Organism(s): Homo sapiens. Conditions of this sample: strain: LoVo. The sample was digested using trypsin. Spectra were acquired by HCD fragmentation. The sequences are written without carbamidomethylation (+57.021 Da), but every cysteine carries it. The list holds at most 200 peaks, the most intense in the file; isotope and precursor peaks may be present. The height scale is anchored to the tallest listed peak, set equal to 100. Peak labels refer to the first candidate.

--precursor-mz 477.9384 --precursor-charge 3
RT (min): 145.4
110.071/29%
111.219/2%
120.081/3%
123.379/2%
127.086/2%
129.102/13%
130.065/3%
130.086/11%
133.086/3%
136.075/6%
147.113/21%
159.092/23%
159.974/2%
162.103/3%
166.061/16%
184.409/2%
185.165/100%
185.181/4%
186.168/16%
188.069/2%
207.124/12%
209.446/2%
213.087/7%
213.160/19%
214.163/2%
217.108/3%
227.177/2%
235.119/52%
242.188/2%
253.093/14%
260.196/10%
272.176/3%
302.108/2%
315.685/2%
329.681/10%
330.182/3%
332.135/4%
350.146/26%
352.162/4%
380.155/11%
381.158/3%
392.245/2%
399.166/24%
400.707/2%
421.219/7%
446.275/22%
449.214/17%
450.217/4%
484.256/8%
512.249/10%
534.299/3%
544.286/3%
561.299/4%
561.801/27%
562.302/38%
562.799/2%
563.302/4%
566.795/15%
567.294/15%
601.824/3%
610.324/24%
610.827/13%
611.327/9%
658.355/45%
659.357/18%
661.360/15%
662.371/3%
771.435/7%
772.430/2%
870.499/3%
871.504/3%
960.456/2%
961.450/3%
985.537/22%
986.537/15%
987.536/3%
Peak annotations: y1 at 147.113 | y2 at 260.196 | y3 at 446.275 | y4 at 561.299 | y5 at 658.355 | y5^2 at 329.681 | y6 at 771.435 | y7 at 870.499 | y8 at 985.537 | y9^2 at 561.801 | y10^2 at 610.324 | b2 at 213.160 | b5 at 562.302 | b6 at 661.360 | y1-H2O at 129.102 | y1-NH3 at 130.086 | y2-H2O at 242.188 | b5-H2O at 544.286 | a2 at 185.165 | a5 at 534.299 | PH-CO internal at 207.124 | PD internal at 213.087 | PH internal at 235.119 | HD internal at 253.093 | PHD internal at 350.146 | HDV internal at 352.162 | PDW internal at 399.166 | PHDV internal at 449.214 | LPDW internal at 512.249 | imm. H at 110.071 | imm. W at 159.092 | a2+i at 186.168 | b2+i at 214.163 | y5^2+i at 330.182 | PHDV internal+i at 450.217 | b5+i at 563.302 | y10^2+i at 610.827 | y10^2+2i at 611.327 | y5+i at 659.357 | y7+i at 871.504 | y8+i at 986.537 | y8+2i at 987.536
Candidate: VIPHDVLPDWLK [confident]
Molecular formula: C69H106N16O17; Theoretical neutral mass: 1430.7922 Da; Precursor mass error: +0.8 ppm; Bond coverage: 10 of 11; Order not shown by the fragments: V1-I2